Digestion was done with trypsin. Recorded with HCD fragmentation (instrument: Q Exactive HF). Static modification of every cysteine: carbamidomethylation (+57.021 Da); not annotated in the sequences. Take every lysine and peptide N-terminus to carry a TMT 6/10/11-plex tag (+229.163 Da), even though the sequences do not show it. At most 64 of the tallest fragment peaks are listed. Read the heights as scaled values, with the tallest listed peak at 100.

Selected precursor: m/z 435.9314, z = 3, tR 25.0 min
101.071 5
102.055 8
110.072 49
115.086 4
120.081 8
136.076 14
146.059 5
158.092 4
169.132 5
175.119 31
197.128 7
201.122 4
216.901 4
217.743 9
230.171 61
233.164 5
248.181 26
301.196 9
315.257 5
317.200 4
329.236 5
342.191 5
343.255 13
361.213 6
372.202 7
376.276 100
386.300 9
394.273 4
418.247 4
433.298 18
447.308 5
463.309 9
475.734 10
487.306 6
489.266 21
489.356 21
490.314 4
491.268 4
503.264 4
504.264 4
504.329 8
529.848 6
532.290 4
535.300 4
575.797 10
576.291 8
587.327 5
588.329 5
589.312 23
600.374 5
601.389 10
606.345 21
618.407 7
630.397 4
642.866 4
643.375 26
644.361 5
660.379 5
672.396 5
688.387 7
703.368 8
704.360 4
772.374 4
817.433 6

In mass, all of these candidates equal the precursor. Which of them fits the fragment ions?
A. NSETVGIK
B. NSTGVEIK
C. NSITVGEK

Answer: B, NSTGVEIK.

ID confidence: 0.95
Fragment matches:
102.055 immonium E
230.171 intact tag
301.196 y3-NH3 2+
376.276 y1
489.356 y2
532.290 b3
589.312 b4
618.407 y3
688.387 b5
817.433 b6